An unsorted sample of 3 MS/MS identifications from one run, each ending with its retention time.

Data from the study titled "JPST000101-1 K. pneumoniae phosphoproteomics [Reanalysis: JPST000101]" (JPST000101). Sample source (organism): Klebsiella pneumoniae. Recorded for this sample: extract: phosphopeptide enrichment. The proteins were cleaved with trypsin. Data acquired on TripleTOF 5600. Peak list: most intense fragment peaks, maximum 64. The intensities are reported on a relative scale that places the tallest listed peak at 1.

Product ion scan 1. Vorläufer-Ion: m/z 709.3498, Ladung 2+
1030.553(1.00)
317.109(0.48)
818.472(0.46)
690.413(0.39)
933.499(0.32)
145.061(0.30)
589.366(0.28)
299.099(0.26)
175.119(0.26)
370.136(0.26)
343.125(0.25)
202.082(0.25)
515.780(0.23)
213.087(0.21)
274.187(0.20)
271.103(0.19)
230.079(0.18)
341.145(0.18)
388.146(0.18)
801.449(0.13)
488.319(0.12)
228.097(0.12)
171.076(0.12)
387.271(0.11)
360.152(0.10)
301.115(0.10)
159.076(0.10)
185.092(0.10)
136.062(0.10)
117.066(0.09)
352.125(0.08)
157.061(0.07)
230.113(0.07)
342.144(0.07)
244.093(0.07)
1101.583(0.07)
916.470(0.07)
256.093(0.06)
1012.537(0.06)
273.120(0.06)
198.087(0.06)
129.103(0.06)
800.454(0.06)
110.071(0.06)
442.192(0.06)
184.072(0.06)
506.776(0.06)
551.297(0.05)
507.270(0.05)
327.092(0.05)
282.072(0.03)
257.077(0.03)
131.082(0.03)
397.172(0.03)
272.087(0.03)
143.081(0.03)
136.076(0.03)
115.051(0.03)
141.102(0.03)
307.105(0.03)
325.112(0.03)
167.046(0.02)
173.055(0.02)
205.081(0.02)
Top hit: SGGDAPDQTTTIVR
Posterior probability: 99%
Fragment ions: y9 at 1030.553, b4 at 317.109, y7 at 818.472, y6 at 690.413, y8 at 933.499, b2 at 145.061, y5 at 589.366, b4-H2O at 299.099, y1 at 175.119, b5-H2O at 370.136, b3 at 202.082, y9++ at 515.780, int(PD) at 213.087, y2 at 274.187, int(GGD) at 230.079, int(PDQ) at 341.145, b5 at 388.146, y7-NH3 at 801.449, y4 at 488.319, y3 at 387.271, a5 at 360.152, int(GGDA) at 301.115, int(PD-CO) at 185.092, a2 at 117.066, int(QT) at 230.113, int(DQ) at 244.093, y10 at 1101.583, y8-NH3 at 916.470, y9-H2O at 1012.537, y7-H2O at 800.454, int(PDQT) at 442.192, b3-H2O at 184.072, y9-H2O++ at 506.776, y10++ at 551.297, y9-NH3++ at 507.270, int(GG) at 115.051, int(GD) at 173.055
RT: 33.0 min

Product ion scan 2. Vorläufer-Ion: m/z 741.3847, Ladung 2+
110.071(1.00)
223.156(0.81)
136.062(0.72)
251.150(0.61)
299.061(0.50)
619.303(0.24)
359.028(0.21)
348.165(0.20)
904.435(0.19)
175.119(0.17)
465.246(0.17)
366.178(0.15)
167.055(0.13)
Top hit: HLDVLVADEDLSR
Posterior probability: 99%
Fragment ions: imm. H at 110.071, a2 at 223.156, b2 at 251.150, y5 at 619.303, b3-H2O at 348.165, y8 at 904.435, y1 at 175.119, b4 at 465.246, b3 at 366.178
RT: 49.2 min

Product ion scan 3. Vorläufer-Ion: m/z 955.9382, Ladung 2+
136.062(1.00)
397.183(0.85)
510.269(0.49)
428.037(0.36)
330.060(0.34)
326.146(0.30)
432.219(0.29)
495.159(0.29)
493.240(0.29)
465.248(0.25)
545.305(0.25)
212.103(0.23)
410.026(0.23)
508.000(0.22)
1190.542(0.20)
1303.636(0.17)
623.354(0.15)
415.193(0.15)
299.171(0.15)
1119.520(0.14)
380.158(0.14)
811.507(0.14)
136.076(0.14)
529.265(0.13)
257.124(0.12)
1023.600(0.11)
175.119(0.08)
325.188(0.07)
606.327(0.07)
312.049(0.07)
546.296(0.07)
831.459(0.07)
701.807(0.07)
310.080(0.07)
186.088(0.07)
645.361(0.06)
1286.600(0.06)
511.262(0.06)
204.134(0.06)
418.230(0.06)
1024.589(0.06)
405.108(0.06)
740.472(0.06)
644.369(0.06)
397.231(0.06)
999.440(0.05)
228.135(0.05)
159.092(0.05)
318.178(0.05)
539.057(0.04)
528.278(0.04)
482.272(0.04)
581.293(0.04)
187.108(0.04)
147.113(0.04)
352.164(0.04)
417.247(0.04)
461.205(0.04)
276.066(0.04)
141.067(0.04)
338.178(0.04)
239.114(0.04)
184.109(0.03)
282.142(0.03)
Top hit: S(+79.97)AANAIIAAC(+57.02)DEVLNNGK
Posterior probability: 99%
Fragment ions: b5-H3PO4 at 397.183, b6-H3PO4 at 510.269, b4-H3PO4 at 326.146, y4 at 432.219, b5 at 495.159, y5 at 545.305, b3-H3PO4 at 212.103, y11 at 1190.542, y12 at 1303.636, b7-H3PO4 at 623.354, y4-NH3 at 415.193, int(NAI) at 299.171, y10 at 1119.520, int(AAN) at 257.124, b3 at 310.080, int(AN) at 186.088, y12-NH3 at 1286.600, y2 at 204.134, int(C(+57.02)DE) at 405.108, y6 at 644.369, int(LN) at 228.135, y3 at 318.178, y5-NH3 at 528.278, y2-NH3 at 187.108, y1 at 147.113, int(C(+57.02)D) at 276.066, b2-H3PO4 at 141.067
RT: 64.9 min